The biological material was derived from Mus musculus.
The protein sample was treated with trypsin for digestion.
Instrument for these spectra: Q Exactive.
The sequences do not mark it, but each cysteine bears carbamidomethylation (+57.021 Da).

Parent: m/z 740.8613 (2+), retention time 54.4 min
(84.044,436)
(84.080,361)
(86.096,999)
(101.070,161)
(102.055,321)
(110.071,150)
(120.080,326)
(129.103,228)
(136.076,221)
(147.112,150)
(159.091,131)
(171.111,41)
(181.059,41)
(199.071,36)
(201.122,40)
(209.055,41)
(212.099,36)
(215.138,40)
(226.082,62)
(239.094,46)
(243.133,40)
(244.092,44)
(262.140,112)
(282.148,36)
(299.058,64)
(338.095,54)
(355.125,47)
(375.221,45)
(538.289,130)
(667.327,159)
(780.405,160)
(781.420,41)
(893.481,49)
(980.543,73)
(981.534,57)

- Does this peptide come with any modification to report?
  No modifications to list.

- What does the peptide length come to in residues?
  Its length is 12 residues.

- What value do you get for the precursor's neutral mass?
  1479.708 Da, the result of (m/z minus 1.00728) times 2.

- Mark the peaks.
  86.096 = imm. L/I, 84.044 = imm. E-H2O, 84.080 = imm. K-NH3, 102.055 = a(1), 129.103 = y(1)-H2O, 136.076 = imm. Y, 101.070 = imm. Q, 780.405 = y(6), 667.327 = y(5), 147.112 = y(1), 538.289 = y(4), 262.140 = y(2), 980.543 = y(8), 226.082 = b(2)-H2O, 893.481 = y(7), 355.125 = b(3)-H2O, 375.221 = y(3), 244.092 = b(2), 215.138 = int(LE-CO), 201.122 = int(SL), 243.133 = int(LE)

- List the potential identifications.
  #1 ENEQSLLEYLDK [secure]

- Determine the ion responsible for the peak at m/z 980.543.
  The annotation at m/z 980.543 is y(8), which stands for the last 8 residues (SLLEYLDK), charge 1+.

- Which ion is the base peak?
  That's imm. L/I at m/z 86.096, in other words the immonium ion of leucine or isoleucine.